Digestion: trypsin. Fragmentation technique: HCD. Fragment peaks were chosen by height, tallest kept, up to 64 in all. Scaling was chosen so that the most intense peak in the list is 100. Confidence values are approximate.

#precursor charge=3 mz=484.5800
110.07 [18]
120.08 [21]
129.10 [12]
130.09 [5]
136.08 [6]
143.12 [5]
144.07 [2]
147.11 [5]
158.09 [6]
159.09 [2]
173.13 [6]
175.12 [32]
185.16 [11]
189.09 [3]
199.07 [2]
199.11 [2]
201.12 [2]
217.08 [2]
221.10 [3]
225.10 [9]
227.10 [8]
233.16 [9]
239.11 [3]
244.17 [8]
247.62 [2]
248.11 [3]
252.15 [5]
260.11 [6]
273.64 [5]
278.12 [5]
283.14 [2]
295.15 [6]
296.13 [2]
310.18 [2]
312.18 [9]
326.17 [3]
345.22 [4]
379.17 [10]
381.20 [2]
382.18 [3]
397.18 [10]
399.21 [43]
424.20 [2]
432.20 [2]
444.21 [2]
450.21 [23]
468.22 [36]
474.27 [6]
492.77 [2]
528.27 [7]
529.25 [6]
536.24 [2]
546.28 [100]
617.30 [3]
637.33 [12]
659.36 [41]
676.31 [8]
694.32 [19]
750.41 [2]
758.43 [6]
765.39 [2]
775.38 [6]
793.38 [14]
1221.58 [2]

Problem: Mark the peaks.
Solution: 110.07 H immonium, 120.08 F immonium, 158.09 y1-NH3, 175.12 y1, 199.11 int(PQ(deam)-CO), 221.10 int(HT-H2O), 225.10 int(SH), 227.10 int(PQ(deam)), 239.11 int(HT), 273.64 y4++, 278.12 b3-H2O, 283.14 b6++, 295.15 y2-NH3, 296.13 b3, 312.18 y2, 326.17 int(PQ(deam)V), 379.17 b4-H2O, 381.20 y3-H2O, 382.18 y3-NH3, 397.18 b4, 399.21 y3, 450.21 b5-H2O, 468.22 b5, 492.77 y8++, 528.27 y4-H2O, 529.25 y4-NH3, 546.28 y4, 659.36 y5, 676.31 b7-H2O, 694.32 b7, 758.43 y6, 775.38 b8-H2O, 793.38 b8

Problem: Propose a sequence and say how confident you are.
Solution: ASHTAPQ(deam)VLFSHR
Est. probability: 90%
Other contenders: -

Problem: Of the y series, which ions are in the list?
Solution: y1, y2, y3, y4, y5, y6 and y8.